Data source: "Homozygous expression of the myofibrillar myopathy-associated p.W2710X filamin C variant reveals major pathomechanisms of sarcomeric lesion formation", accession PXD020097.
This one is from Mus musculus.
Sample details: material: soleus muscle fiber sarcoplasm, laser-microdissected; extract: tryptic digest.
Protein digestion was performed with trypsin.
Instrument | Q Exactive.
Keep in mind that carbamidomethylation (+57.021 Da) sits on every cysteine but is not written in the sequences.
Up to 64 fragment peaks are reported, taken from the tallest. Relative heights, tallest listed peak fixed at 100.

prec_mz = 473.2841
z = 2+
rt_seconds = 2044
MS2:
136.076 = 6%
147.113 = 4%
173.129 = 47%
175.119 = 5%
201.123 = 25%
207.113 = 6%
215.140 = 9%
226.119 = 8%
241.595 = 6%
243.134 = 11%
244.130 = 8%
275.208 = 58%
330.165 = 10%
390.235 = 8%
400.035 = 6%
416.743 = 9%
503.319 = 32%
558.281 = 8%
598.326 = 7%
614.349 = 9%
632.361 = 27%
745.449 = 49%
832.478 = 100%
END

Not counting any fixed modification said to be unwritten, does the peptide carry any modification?
Negative.

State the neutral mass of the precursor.
It is 944.554 Da, since (m/z − 1.00728) × 2 gives that value.

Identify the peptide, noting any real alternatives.
ISLELDKK (almost certain)

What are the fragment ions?
* 832.478 = y7
* 275.208 = y2
* 745.449 = y6
* 173.129 = a2
* 503.319 = y4
* 632.361 = y5
* 201.123 = b2
* 243.134 = internal LE
* 330.165 = internal SLE
* 215.140 = internal LE-CO
* 614.349 = y5-H2O
* 416.743 = y7(2+)
* 390.235 = y3
* 244.130 = internal DK
* 147.113 = y1

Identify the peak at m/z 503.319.
m/z 503.319 is due to y4, that is, the last 4 residues (LDKK), charge 1+.

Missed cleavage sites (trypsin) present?
The enzyme failed to cut after K7, giving a count of 1.